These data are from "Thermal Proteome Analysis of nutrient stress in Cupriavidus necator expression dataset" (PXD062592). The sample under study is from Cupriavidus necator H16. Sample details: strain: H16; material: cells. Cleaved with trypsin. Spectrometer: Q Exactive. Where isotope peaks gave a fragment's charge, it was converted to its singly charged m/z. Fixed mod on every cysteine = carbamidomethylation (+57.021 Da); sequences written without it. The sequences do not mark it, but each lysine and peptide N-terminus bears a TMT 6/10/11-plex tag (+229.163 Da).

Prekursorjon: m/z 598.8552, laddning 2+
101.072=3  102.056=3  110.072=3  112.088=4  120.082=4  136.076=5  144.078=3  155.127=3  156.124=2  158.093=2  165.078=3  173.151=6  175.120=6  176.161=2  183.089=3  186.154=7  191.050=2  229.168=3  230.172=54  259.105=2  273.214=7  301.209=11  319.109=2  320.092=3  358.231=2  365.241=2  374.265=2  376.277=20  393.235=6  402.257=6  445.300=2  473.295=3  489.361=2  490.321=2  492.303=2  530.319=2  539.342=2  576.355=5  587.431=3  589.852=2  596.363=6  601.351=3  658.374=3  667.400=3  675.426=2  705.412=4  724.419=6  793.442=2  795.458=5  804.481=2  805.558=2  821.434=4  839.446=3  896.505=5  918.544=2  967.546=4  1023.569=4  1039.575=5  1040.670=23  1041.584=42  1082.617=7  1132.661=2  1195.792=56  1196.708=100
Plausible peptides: {"ATAGAGYK": "confident"}
Theoretical neutral mass: 1195.6967 Da
Error: -0.7 ppm
Cleavages seen: 7 of 7
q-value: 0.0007
Taxon: Cupriavidus necator
Precursor neutral mass: 1195.696 Da
Residues whose order the peaks leave open: none
Peak assignments: 376.277 y1 | 539.342 y2 | 596.363 y3 | 667.400 y4 | 724.419 y5 | 795.458 y6 | 896.505 y7 | 301.209 b1 | 402.257 b2 | 473.295 b3 | 530.319 b4 | 601.351 b5 | 658.374 b6 | 821.434 b7 | 273.214 a1 | 374.265 a2 | 445.300 a3 | 793.442 a7 | 589.852 precursor-18(2+) | 1196.708 precursor | 136.076 Y immonium | 230.172 cleaved tag